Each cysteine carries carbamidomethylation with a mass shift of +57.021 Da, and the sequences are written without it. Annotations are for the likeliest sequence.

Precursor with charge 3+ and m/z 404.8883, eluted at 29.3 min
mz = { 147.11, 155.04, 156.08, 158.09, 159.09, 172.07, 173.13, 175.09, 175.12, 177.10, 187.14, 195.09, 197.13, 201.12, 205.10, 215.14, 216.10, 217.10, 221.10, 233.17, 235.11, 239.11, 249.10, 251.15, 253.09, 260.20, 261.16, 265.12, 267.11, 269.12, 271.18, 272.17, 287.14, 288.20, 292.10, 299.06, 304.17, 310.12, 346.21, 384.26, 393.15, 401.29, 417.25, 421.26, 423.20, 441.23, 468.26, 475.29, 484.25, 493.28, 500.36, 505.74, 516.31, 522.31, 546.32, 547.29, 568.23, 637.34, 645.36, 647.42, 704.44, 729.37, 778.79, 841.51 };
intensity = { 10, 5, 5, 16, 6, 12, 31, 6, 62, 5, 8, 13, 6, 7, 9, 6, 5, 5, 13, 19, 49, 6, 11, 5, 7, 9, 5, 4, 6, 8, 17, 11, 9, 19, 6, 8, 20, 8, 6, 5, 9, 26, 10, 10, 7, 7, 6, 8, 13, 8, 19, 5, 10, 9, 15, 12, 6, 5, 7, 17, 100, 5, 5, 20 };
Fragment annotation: 158.09 is y1-17 | 175.12 is y1 | 271.18 is y2-17 | 288.20 is y2 | 304.17 is internal-GFV | 384.26 is y3-17 | 401.29 is y3 | 421.26 is y7^2 | 441.23 is internal-HGFV | 500.36 is y4 | 647.42 is y5 | 704.44 is y6 | 841.51 is y7
Peptide candidates:
- AGNEHGFVILR | high, 99%
Mods: none
Precursor mass error: +1.6 ppm
Matched intensity: 42%
Protein: Phospho-2-dehydro-3-deoxyheptonate aldolase (MMYC01_209645, A0A175VQ54)
Organism: Madurella mycetomatis
Neutral mass: 1211.643 Da
Termini: one end was not made by the enzyme

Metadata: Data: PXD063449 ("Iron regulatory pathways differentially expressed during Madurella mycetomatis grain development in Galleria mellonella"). The specimen is from Madurella mycetomatis. Cleavage enzyme: trypsin. Instrument and fragmentation method: Q Exactive, HCD.